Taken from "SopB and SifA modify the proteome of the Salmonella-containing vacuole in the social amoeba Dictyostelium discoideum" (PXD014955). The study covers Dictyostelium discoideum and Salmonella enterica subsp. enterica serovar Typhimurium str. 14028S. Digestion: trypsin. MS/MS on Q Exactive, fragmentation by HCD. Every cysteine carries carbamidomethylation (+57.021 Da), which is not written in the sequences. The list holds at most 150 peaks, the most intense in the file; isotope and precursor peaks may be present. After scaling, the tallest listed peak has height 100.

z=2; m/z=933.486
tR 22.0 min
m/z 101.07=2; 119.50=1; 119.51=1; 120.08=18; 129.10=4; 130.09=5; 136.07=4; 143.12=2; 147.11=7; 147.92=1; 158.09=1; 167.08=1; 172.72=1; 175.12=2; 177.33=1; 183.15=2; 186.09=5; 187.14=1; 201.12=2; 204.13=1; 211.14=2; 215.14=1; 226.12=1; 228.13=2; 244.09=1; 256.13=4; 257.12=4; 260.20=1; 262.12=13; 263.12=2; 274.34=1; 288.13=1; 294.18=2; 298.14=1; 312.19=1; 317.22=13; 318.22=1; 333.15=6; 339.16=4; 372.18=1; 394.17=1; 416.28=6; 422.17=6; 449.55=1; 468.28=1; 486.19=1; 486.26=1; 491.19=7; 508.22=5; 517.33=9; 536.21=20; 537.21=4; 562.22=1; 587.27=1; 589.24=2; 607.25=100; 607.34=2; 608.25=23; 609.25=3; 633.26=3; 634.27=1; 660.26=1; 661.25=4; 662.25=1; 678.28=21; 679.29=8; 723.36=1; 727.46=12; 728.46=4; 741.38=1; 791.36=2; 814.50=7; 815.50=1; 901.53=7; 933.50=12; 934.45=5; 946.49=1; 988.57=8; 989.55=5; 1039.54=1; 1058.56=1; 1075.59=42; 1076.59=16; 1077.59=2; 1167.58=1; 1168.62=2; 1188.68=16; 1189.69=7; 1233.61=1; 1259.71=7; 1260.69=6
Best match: [-17.0265]-QYFNAAISSSSPLTVGLK 0.99
Molecular formula: C85H132N20O27 | Calculated mass: 1864.9571 Da | Explained intensity: 84% | Backbone bonds with an ion: 14 of 17 | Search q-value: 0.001 | Residues whose order the peaks leave open: Q1-F3, P12-L13
Labelled peaks: 101.07 imm Q, 120.08 imm F, 129.10 y1-H2O, 130.09 y1-NH3, 136.07 imm Y, 147.11 y1, 158.09 NA-CO internal, 183.15 PL-CO internal, 186.09 NA internal, 187.14 LT-CO internal, 201.12 IS internal, 211.14 PL internal, 215.14 LT internal, 257.12 NAA internal, 260.20 y2, 262.12 FN internal, 263.12 FN internal iso1, 294.18 PLT-H2O internal, 312.19 PLT internal, 317.22 y3, 318.22 y3 iso1, 333.15 FNA internal, 394.17 a3, 416.28 y4, 422.17 b3, 468.28 PLTVG internal, 508.22 a4, 517.33 y5, 536.21 b4, 537.21 b4 iso1, 589.24 b5-H2O, 607.25 b5, 608.25 b5 iso1, 609.25 b5 iso2, 661.25 b6-NH3, 662.25 b6-NH3 iso1, 678.28 b6, 679.29 b6 iso1, 727.46 y7, 728.46 y7 iso1, 814.50 y8, 815.50 y8 iso1, 901.53 y9, 988.57 y10, 1058.56 y11-NH3, 1075.59 y11, 1076.59 y11 iso1, 1077.59 y11 iso2, 1188.68 y12, 1189.69 y12 iso1, 1259.71 y13